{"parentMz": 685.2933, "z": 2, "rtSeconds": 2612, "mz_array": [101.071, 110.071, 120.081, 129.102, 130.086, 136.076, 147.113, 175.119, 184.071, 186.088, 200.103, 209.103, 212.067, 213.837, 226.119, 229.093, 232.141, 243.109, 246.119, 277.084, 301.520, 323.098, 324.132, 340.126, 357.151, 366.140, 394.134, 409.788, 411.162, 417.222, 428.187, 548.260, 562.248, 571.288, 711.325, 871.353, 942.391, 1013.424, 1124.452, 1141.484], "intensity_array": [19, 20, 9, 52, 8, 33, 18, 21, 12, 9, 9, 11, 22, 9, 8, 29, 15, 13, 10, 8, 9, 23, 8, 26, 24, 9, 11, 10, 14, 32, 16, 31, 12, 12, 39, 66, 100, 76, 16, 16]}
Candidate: NNQAAC[Carbamidomethyl]YMGQGR
How sure: almost certain, 99%
PTMs: carbamidomethylation on C6
Molecular formula: C53H84N20O19S2
Calculated monoisotopic mass: 1368.5663 Da
Precursor mass error: +4.2 ppm
Intensity explained: 71%
Cleavages seen: 9 of 11
Protein match: Coatomer subunit epsilon (DPMN_073255, A0A9D4BYP7)
Observed mass: 1368.572 Da
Termini: one end was not made by the enzyme
Fragment ions: y1 at 175.12 | y2 at 232.14 | y4 at 417.22 | y5 at 548.26 | y6 at 711.33 | y7 at 871.35 | y8 at 942.39 | y9 at 1013.42 | y10 at 1141.48 | b2 at 229.09 | b3 at 357.15 | b4 at 428.19 | y10-NH3 at 1124.45 | b2-NH3 at 212.07 | b3-NH3 at 340.13 | b4-NH3 at 411.16 | GQ internal at 186.09 | QA internal at 200.10 | NQ internal at 243.11 | imm. Q at 101.07 | imm. Y at 136.08

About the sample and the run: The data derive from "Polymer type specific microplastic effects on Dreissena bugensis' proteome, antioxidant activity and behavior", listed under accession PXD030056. Source species: Dreissena rostriformis bugensis. Conditions of this sample: material: digestive gland. The peptides result from digestion with trypsin. Measured on Q Exactive HF-X.